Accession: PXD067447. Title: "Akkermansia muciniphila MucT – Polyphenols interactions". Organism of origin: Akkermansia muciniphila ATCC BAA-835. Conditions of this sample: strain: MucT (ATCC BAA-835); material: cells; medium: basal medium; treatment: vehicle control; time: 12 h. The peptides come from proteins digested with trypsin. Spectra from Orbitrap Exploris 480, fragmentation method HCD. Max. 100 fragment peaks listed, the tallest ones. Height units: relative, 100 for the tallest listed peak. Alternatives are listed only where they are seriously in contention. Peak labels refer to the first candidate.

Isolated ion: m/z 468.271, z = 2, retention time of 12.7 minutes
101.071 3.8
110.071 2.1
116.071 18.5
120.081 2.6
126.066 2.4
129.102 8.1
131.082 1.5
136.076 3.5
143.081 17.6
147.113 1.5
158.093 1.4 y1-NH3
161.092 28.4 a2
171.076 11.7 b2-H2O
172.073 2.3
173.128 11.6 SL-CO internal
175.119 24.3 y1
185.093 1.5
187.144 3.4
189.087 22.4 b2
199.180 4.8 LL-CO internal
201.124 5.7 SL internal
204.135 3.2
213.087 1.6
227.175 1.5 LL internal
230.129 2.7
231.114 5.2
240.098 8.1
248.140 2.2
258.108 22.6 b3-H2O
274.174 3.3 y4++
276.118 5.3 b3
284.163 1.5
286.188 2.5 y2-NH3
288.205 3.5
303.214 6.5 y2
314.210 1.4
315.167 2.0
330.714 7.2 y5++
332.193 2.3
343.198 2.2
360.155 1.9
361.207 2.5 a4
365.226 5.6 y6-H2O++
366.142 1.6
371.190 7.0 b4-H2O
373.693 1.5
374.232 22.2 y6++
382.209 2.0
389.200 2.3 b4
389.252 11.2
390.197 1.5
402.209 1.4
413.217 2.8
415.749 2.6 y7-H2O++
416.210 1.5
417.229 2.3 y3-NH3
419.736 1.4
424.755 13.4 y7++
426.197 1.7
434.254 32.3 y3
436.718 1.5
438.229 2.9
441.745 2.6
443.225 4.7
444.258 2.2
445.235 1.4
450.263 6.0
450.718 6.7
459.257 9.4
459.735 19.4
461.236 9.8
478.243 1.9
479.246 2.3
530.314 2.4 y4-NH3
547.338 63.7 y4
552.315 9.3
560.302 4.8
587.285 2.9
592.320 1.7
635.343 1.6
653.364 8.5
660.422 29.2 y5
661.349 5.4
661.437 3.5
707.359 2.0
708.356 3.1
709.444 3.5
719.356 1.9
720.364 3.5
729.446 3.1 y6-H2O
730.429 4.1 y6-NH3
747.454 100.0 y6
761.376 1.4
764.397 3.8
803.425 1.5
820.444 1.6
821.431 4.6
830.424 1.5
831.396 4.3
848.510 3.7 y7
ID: STSLLMKR (0.99)
PTMs: none
Elemental formula: C39H74N12O12S
Share of listed intensity explained: 62%
From protein: Aspartate carbamoyltransferase catalytic subunit (pyrB, B2ULR3)
Probable second peptide in the scan: QFTVEQGK [z=2] - 147.113 (y1), 204.135 (y2), 332.193 (y3), 461.236 (y4), 560.302 (y5), 661.349 (y6)